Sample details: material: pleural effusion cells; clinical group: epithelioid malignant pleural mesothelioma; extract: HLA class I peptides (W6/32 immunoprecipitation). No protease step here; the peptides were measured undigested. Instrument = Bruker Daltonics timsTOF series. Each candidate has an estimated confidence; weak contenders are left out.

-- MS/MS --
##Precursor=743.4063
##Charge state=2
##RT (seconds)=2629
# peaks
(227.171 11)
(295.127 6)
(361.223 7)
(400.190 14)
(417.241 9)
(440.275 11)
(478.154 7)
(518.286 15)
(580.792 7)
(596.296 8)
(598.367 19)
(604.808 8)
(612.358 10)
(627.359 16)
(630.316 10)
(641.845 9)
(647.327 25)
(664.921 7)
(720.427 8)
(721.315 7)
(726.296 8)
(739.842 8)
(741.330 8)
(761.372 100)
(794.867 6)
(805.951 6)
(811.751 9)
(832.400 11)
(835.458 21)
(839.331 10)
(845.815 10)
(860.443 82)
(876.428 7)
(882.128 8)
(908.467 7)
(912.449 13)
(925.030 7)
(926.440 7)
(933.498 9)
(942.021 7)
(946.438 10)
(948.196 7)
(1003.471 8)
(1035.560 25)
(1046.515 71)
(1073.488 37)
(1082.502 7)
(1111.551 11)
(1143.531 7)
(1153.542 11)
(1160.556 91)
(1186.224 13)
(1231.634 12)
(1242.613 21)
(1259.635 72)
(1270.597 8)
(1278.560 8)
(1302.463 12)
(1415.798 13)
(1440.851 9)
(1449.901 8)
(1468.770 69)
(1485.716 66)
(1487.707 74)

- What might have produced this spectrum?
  {"IIVNWVNETLRE": "99%"}

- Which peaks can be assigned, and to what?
  761.37: y6, 1160.56: y9, 860.44: y7, 1259.64: y10, 1046.52: y8, 647.33: y5, 1242.61: y10-NH3, 518.29: y4, 400.19: internal VNW, 440.28: b4, 227.17: b2, 630.32: y10++, 417.24: y3, 1143.53: y9-NH3, 580.79: y9++

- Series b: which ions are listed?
  b2 and b4.